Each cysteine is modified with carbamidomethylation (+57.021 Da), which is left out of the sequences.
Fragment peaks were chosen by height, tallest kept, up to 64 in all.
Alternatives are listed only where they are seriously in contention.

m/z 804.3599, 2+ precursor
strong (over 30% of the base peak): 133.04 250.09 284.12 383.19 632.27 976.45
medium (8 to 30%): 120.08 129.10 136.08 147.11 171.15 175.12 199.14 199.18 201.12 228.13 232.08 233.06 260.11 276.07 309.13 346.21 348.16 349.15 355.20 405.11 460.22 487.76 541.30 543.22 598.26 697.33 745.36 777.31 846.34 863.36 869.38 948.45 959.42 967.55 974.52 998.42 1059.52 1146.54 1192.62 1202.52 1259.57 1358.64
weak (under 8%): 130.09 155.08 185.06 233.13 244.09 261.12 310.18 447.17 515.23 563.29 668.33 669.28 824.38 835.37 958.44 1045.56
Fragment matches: 250.09 is y2, 349.15 is y3, 632.27 is y6, 745.36 is y7, 309.13 is b3, 863.36 is b8, 976.45 is b9, 1259.57 is b12, 1358.64 is b13, 232.08 is y2-H2O, 846.34 is b8-NH3, 958.44 is b9-H2O, 959.42 is b9-NH3, 835.37 is a8, 948.45 is a9, 284.12 is int PGE, 383.19 is int PGEV, 543.22 is int PGEVC, 668.33 is int PDENVL, 133.04 is immonium C(cam)
First choice: GHNPDENVLPGEVCA
Reliability: 90%
PTMs: only the fixed ones
Molecular formula: C66H102N20O25S
Calculated mass: 1606.7046 Da
Error: +0.4 ppm
Matched intensity: 51%
Backbone bonds with an ion: 5 of 14
Neutral mass: 1606.705 Da
Order not shown by the fragments: G1-N3, P4-V8, P10-E12, C14-A15

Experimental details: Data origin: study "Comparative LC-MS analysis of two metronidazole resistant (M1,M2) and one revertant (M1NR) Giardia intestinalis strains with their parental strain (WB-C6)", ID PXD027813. The sample was taken from Giardia lamblia ATCC 50803. Conditions of this sample: material: trophozoite cells; medium: TYI-S-33; strain: WB-C6; genotype: parental, metronidazole sensitive. For digestion, trypsin was used. Spectra were recorded on Q Exactive Plus using HCD fragmentation.